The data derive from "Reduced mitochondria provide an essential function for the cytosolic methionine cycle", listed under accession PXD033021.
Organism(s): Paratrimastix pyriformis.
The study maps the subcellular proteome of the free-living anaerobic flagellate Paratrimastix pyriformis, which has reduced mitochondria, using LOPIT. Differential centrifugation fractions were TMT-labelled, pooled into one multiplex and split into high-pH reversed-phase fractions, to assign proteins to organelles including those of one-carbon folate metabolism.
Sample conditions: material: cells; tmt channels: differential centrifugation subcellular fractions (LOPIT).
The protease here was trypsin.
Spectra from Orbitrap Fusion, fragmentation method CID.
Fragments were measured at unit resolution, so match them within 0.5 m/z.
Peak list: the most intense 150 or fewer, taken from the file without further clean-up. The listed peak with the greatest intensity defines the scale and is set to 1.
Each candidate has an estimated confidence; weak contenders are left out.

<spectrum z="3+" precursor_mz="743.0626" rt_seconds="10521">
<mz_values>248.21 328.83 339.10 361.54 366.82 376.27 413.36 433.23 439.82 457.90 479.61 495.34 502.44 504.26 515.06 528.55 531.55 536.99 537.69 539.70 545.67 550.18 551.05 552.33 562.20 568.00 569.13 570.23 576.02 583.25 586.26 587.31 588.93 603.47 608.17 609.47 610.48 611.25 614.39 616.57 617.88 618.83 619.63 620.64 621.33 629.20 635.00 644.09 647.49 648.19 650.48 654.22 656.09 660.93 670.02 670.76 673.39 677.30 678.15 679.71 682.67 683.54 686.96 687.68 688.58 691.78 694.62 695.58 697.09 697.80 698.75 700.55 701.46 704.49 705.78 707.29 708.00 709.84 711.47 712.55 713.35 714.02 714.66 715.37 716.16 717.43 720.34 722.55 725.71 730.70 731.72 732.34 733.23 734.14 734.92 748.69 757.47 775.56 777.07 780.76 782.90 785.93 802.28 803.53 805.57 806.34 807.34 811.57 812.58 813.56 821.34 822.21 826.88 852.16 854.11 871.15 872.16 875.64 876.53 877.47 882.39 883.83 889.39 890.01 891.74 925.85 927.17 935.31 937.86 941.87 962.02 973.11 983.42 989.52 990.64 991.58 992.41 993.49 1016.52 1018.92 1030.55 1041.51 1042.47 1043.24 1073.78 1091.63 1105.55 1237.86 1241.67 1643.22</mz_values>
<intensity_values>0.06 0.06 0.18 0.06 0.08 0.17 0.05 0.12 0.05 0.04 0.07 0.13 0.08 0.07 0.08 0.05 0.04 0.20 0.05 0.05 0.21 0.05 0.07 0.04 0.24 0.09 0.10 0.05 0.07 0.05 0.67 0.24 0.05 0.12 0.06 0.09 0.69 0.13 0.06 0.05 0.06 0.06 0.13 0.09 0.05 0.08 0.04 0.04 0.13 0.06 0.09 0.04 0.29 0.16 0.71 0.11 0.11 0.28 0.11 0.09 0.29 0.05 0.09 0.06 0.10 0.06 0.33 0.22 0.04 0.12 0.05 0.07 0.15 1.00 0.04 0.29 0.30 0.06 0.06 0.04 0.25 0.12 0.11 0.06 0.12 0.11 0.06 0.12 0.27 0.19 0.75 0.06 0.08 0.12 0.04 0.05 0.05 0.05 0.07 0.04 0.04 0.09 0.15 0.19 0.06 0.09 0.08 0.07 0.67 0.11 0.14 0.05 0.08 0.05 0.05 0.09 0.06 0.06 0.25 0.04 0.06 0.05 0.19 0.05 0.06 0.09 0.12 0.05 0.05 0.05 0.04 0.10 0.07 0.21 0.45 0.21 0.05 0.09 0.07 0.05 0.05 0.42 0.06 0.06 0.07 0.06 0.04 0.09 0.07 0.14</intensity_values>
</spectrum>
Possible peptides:
#1 (tmt)-VGDYLVLTFTSSEPLQTGA, probable, 90%
Monoisotopic mass: 2226.1623 Da
Error: +1.7 ppm
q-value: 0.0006
Peptide ends: one end was not made by the enzyme
Order not fixed by the main ion series: V1-V6, T8-F9, P14-L15, G18-A19
Peaks accounted for: 248.21 y3, 376.27 y4, 586.26 y6, 715.37 y7, 802.28 y8, 889.39 y9, 876.53 b6, 989.52 b7, 619.63 b9^2+, 670.02 b10^2+, 713.35 b11^2+, 821.34 b13^2+, 990.64 b16^2+, 1041.51 b17^2+, 610.48 b9-H2O^2+, 660.93 b10-H2O^2+, 704.49 b11-H2O^2+, 812.58 b13-H2O^2+, 587.31 y6 iso1, 877.47 b6 iso1